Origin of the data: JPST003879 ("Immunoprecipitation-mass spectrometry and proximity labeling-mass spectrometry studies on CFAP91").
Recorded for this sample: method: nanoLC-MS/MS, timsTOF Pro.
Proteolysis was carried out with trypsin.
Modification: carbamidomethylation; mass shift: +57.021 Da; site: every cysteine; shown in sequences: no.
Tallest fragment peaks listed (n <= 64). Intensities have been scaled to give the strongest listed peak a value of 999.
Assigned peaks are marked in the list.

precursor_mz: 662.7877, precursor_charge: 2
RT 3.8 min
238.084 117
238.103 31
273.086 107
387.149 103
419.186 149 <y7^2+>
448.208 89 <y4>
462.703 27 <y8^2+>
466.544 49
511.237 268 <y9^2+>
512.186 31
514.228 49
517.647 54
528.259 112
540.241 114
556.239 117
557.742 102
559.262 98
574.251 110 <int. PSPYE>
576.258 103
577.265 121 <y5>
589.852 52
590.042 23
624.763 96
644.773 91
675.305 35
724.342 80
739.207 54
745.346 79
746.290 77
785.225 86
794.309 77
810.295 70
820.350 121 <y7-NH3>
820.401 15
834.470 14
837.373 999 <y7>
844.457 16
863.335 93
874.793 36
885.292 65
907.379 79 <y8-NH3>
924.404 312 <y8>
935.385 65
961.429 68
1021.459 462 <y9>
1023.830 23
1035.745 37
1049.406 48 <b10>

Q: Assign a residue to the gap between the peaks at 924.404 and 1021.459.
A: The spacing comes out at 97.055. That corresponds to proline (P), residue mass 97.053.

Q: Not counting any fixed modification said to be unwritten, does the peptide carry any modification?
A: The answer is no.

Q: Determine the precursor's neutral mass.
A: In daltons, 1323.561, from (m/z − 1.00728) × 2.

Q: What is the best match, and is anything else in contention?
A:
1) SSEPSPYEGDTR, 99%